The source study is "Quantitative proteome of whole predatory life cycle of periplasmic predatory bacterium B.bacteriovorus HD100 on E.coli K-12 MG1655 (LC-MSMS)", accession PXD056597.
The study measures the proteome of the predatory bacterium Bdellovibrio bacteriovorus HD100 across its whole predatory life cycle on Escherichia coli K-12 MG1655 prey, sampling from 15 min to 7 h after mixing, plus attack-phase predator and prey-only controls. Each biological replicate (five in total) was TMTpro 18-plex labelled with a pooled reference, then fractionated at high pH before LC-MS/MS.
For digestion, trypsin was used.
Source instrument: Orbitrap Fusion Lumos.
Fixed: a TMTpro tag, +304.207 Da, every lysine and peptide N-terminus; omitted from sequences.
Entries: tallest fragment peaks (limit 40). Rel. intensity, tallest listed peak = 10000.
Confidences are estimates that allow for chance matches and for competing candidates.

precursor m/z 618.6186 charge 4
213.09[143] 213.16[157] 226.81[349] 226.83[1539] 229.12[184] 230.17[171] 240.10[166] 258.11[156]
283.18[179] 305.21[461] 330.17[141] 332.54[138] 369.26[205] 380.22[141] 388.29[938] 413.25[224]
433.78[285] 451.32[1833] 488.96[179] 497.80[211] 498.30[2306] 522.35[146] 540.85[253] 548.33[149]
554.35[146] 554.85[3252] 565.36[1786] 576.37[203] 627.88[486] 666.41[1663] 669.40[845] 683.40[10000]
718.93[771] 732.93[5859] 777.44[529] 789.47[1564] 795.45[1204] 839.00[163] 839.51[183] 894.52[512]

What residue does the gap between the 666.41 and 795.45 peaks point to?
Gap 129.04: glutamate (E), residue mass 129.04.

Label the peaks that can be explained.
451.32 y_1 +K | 565.36 y_2 +N | 283.18 y_2++ | 666.41 y_3 +T | 795.45 y_4 +E | 894.52 y_5 +V | 369.26 b_1++ +K | 433.78 b_2++ +E | 498.30 b_3++ +E | 554.85 b_4++ +I | 683.40 b_6++ +EQ | 732.93 b_7++ +V | 789.47 b_8++ +L | 839.00 b_9++ +V | 548.33 y_2-NH3 | 777.44 y_4-H2O | 213.16 int. VL | 229.12 int. VE | 240.10 int. EQ-H2O | 258.11 int. EQ | 330.17 int. VET | 305.21 intact tag | 839.51 b_9++ isotope

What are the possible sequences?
{"KEEIEQVLVETNK": 0.99}

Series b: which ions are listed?
b1, b2, b3, b4, b6, b7, b8 and b9.

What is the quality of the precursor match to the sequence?
The m/z should be 618.6189 in theory, so the error is -0.5 ppm.

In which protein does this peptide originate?
Uncharacterized protein (Bd2795, Q6MJI2), residues 205 to 217.